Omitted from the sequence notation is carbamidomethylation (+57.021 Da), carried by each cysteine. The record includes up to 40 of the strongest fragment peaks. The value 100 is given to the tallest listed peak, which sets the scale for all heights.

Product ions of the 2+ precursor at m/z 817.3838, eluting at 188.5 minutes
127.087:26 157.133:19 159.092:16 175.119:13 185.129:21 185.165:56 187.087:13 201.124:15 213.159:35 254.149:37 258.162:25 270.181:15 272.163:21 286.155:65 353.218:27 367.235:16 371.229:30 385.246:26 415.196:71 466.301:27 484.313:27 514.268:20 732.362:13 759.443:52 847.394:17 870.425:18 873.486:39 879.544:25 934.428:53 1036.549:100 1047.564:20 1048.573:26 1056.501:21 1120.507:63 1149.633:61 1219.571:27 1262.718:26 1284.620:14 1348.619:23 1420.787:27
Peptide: VWEVWSDLEAM(ox)PR
Posterior probability: 90%
PTMs: oxidation on M11
Chemical formula: C74H108N18O22S
Precursor error: -4.6 ppm
Cleavages seen: 7 of 12
Neutral mass: 1632.753 Da
Order not shown by the fragments: V1-W2, L8-P12
Assignments: W immonium = 159.09; y1 = 175.12; a2 = 258.16; b2 = 286.16; b3 = 415.20; b4 = 514.27; y6 = 732.36; y7 = 847.39; y8-CH4SO = 870.43; y8 = 934.43; y9 = 1120.51; y10 = 1219.57; y11-CH4SO = 1284.62; y11 = 1348.62
Probable co-eluting peptide: VLGTLIYNPTLMAVK, 2+, precursor 816.97. Ions: b2 = 213.16; b3 = 270.18; b4 = 371.23; b5 = 484.31; y7 = 759.44; y8 = 873.49; y9 = 1036.55; y10 = 1149.63; y11 = 1262.72; y13 = 1420.79

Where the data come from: Conditions of this sample: organism: Synechococcus; treatment: cyanophage infection. Proteolysis: trypsin. Instrument: Q Exactive; fragmentation: HCD.